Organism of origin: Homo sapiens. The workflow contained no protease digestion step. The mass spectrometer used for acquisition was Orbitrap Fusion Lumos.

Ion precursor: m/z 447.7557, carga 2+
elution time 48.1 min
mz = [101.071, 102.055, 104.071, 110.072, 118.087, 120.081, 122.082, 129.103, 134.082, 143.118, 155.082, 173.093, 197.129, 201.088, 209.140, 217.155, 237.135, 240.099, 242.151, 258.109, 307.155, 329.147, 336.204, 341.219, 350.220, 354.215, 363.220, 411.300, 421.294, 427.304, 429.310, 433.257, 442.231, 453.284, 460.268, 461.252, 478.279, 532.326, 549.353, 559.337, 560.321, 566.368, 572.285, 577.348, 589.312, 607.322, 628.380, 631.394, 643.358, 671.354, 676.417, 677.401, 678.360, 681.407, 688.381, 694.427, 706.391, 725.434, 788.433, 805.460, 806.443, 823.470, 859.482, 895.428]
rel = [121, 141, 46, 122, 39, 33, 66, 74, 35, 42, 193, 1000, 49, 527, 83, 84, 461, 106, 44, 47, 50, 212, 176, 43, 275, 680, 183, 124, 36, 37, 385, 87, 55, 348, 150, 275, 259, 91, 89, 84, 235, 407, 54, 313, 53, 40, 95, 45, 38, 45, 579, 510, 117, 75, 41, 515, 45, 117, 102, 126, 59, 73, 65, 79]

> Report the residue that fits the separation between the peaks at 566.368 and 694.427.
For a gap of 128.059, the match is glutamine (Q), with residue mass 128.059.

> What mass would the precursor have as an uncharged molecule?
First m/z − 1.00728, then × 2: 893.497 Da.

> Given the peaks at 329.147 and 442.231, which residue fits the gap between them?
The gap comes to 113.084. The residue that fits is leucine or isoleucine (L/I), residue mass 113.084.

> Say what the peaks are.
118.087 is y1 +V, 217.155 is y2 +V, 354.215 is y3 +H, 453.284 is y4 +V, 566.368 is y5 +L, 694.427 is y6 +Q, 823.470 is y7 +E, 201.088 is b2 +AE, 329.147 is b3 +Q, 442.231 is b4 +L, 678.360 is b6 +VH, 336.204 is y3-H2O, 677.401 is y6-NH3, 805.460 is y7-H2O, 806.443 is y7-NH3, 173.093 is a2, 209.140 is int VH-CO, 237.135 is int VH, 240.099 is int EQ-H2O, 242.151 is int QL, 258.109 is int EQ, 341.219 is int QLV, 350.220 is int LVH, 478.279 is int QLVH, 101.071 is imm. Q, 102.055 is imm. E, 110.072 is imm. H

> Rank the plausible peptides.
AEQLVHVV [near certain]

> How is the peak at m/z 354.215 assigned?
It is y3 at m/z 354.215: the last 3 residues (HVV), charge 1+.

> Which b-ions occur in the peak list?
b2, b3, b4 and b6.